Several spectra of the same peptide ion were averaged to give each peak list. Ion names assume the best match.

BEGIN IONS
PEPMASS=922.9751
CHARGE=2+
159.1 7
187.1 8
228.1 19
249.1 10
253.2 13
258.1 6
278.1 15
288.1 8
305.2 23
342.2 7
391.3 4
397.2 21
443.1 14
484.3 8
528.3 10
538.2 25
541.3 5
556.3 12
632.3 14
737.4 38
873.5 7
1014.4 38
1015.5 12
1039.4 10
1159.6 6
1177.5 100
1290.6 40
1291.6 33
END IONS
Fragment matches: 305.2 -> y3; 737.4 -> y7; 1014.4 -> y9; 1177.5 -> y10; 1290.6 -> y11; 873.5 -> y15²⁺; 187.1 -> y2-NH3; 288.1 -> y3-NH3; 632.3 -> y6-H2O; 1159.6 -> y10-H2O; 538.2 -> b5-NH3; 1015.5 -> y9+i; 1291.6 -> y11+i
Peptide call: VLDNLIYNYSPTFTGK [90%]
PTMs: none; Formula: C86H129N19O26; Bond coverage: 6 of 15; Stretches of unproven order: L2-L5, N8-Y9, S10-F13, T14-K16

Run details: The sample was sourced from Zea mays. Peptides were fragmented with HCD. Expect fragment mass errors of up to 0.5 m/z.